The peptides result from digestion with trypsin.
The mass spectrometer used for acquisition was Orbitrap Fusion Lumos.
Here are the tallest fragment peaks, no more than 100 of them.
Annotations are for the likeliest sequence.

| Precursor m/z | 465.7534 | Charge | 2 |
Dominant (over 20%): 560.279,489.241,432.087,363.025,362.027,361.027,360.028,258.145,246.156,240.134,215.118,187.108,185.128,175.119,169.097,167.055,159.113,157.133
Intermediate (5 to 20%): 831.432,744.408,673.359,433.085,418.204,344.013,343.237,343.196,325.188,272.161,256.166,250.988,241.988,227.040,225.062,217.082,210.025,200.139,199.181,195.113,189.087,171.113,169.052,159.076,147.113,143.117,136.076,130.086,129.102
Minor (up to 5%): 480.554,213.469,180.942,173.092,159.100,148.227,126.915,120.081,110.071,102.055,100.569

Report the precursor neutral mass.
First m/z − 1.00728, then × 2: 929.492 Da.

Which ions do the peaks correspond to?
246.156: y2
240.134: b3-18
169.097: b2-18
560.279: y6
159.113: a2
187.108: b2
258.145: b3
175.119: y1
489.241: y5
157.133: int(AL-28)
185.128: int(AL)
673.359: y7
272.161: int(SAL)
159.076: int(SA)
418.204: y4
831.432: y9
256.166: int(ALA)
343.196: int(SALA)

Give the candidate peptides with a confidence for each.
* VSALAAGDAR | 99%

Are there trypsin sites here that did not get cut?
None.